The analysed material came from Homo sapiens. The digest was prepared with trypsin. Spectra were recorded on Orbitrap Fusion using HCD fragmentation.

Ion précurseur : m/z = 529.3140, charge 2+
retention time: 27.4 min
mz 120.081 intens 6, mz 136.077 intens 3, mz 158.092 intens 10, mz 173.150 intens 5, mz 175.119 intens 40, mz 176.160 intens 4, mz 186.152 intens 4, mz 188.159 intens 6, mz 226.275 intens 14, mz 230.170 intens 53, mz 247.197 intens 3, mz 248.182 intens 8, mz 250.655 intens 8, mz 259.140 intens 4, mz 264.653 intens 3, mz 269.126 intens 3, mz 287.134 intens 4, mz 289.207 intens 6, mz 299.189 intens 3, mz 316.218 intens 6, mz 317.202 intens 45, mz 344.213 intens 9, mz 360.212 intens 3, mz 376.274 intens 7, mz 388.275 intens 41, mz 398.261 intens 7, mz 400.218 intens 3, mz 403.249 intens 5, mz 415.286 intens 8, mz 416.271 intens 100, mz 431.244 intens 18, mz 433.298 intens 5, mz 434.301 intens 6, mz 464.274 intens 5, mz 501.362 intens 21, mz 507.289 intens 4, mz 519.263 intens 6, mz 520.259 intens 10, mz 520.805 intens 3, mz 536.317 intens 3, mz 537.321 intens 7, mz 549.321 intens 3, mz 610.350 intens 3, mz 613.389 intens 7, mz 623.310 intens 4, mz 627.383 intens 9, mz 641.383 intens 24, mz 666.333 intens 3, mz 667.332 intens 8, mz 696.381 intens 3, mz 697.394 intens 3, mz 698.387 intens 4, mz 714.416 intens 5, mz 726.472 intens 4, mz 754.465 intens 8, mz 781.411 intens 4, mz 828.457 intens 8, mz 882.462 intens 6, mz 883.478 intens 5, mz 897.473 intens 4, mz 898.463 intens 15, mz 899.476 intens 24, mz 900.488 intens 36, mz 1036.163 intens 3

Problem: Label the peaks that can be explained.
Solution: [(230.17, "intact tag"), (175.12, "y1"), (641.38, "b4"), (431.24, "b2"), (158.09, "y1-17"), (627.38, "y5"), (344.21, "b1"), (754.47, "b5"), (613.39, "a4"), (316.22, "a1"), (714.42, "y6"), (403.25, "a2"), (726.47, "a5"), (287.13, "y2-17"), (400.22, "y3-17"), (520.81, "precursor-17(2+)"), (697.39, "y6-17")]

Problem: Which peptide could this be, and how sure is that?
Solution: (tmt)-NSPLLER [high, 95%]

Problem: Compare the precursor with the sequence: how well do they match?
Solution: The error is +0.4 ppm relative to the theoretical m/z of 529.3138.

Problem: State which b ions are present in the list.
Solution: b1, b2, b4 and b5.

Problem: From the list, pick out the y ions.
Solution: y1, y5 and y6.

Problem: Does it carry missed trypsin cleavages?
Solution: Zero.